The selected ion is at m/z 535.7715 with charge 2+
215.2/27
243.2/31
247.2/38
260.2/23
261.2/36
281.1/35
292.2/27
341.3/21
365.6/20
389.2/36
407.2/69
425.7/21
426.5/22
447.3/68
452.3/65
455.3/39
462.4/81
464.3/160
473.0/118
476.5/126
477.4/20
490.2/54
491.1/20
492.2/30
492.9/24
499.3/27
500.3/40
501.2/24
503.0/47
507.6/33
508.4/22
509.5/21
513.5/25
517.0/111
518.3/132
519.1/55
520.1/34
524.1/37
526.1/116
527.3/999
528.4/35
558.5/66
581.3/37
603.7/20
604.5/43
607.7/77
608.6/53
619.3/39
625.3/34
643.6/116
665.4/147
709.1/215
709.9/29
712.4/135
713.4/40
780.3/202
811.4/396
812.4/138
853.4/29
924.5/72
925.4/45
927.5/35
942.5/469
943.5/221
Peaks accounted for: y4 (452.3) | y5 +E (581.3) | y6 +M (712.4) | y7 +V (811.4) | y8 +M (942.5) | b2 +KM (260.2) | b5 +VME (619.3) | b7 +SF (853.4) | b2-NH3 (243.2) | y6 isotope (713.4) | y7 isotope (812.4) | y8 isotope (943.5)
Interpretation: KMVMESFAK (firm, 99%)
Mods: none
Elemental formula: C47H79N11O13S2
Calculated monoisotopic mass: 1069.5300 Da
Precursor error: -1.5 ppm
Intensity explained: 29%
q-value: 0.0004
Observed mass: 1069.528 Da

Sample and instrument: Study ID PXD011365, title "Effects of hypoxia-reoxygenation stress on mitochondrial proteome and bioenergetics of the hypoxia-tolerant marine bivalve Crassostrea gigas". The sample derives from Magallana gigas. Experimental condition: material: gill mitochondria; extract: phosphoprotein-enriched mitochondrial proteins. Cleaved with trypsin. Tandem mass spectra were obtained by CID. The fragment scans are low resolution (about ±0.5 m/z).